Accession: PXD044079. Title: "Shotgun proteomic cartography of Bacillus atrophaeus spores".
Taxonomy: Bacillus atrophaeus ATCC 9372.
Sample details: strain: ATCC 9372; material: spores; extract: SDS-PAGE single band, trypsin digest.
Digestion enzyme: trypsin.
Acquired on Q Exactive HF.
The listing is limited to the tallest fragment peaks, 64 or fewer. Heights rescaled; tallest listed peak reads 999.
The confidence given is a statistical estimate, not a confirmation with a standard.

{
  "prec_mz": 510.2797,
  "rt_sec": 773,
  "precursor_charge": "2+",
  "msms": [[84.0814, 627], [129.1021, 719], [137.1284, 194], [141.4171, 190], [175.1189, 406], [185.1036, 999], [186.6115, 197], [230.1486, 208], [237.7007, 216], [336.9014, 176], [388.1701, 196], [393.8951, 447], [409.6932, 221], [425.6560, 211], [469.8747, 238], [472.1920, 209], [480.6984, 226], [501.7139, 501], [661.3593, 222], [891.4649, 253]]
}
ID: KTELTHYK (probable)
Chemical formula: C46H74N12O14
Backbone bonds with an ion: 3 of 7
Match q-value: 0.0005
Protein: DNA topoisomerase 4 subunit A (parC, A0ABN3ZB44)
Protein's organism: Bacillus atrophaeus
Residues the ladder does not order: L4-K8
Fragment assignments:
* 129.1021 = y1-H2O
* 84.0814 = immonium K-NH3
* 891.4649 = y7
* 661.3593 = y5
* 230.1486 = b2